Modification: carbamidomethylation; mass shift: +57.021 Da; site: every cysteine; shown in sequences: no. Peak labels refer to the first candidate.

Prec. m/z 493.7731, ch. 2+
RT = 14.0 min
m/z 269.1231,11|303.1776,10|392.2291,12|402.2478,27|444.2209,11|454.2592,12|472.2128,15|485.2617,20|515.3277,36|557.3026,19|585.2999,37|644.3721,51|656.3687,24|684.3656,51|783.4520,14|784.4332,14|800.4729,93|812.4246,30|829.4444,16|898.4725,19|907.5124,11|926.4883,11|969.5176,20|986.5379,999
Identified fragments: 986.5379 = parent, 800.4729 = y6, 684.3656 = b6, 644.3721 = y5, 585.2999 = b5, 515.3277 = y4, 812.4246 = b7, 402.2478 = y3, 656.3687 = a6, 485.2617 = parent-NH3++, 898.4725 = y7-NH3, 557.3026 = a5, 472.2128 = b4, 783.4520 = y6-NH3, 784.4332 = a7, 392.2291 = y6-NH3++, 444.2209 = a4, 303.1776 = y2
Top hit: ADRELVQR [0.99]
Mods: none | Formula: C40H71N15O14 | Error: +1.2 ppm | Backbone bonds with an ion: 6 of 7 | Species: Caulobacter vibrioides | Precursor neutral mass: 985.532 Da | Stretches of unproven order: A1-D2

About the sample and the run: Sample origin: Caulobacter vibrioides NA1000. Recorded for this sample: strain: NA1000; material: whole cells. Proteolysis was carried out with trypsin. Acquisition instrument: timsTOF Pro.